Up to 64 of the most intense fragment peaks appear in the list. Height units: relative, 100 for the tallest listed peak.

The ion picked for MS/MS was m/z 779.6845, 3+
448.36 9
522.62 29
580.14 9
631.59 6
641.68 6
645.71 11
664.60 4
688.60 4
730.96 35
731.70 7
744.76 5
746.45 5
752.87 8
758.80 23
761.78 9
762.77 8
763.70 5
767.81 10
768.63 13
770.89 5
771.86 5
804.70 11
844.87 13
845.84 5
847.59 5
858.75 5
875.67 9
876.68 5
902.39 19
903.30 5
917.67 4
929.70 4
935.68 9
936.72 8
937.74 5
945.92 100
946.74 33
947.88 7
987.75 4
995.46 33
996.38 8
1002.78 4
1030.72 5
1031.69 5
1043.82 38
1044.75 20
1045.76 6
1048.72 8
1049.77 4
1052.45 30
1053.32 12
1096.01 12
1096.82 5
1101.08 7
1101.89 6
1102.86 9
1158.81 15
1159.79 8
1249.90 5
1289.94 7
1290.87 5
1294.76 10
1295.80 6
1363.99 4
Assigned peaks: y5 641.68, y6 804.70, y7 875.67, y8 946.74, y9 1043.82, y9 2+ 522.62, y10 1158.81, y10 2+ 580.14, y11 1289.94, y11 2+ 645.71, y15 2+ 844.87, y16 2+ 902.39, y17 2+ 945.92, y18 2+ 995.46, y19 2+ 1052.45, b4 448.36, b9 935.68, b10 1048.72, b12 1294.76, b15 2+ 767.81, y8-NH3 929.70, b9-H2O 917.67, b10-H2O 1030.72, b15-H2O 2+ 758.80, y7 isotope 876.68, y8 isotope 947.88, y9 isotope 1044.75, b10 isotope 1049.77, y10 isotope 1159.79, y11 isotope 1290.87, b12 isotope 1295.80
Candidate: M(+15.99)SNVSDLDGLMDPAAYEEHVK (99%)
Molecular formula: C98H153N25O37S2; Bond coverage: 13 of 20; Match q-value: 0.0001; Neutral mass: 2336.032 Da

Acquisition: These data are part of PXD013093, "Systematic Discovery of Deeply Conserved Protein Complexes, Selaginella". The sample was obtained from Selaginella moellendorffii. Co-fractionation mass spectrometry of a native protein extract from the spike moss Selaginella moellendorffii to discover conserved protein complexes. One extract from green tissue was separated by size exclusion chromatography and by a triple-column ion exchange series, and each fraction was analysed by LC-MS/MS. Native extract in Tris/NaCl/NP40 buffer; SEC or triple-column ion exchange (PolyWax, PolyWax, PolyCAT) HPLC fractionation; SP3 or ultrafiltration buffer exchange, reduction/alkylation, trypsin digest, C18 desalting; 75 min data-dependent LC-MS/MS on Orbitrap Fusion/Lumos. Conditions of this sample: run type: fraction series; material: green tissue; extract: native protein extract, size exclusion chromatography; fraction: SEC fraction 26. Protease: trypsin. Instrument | Orbitrap Fusion Lumos. Fragment tolerance: 0.5 m/z.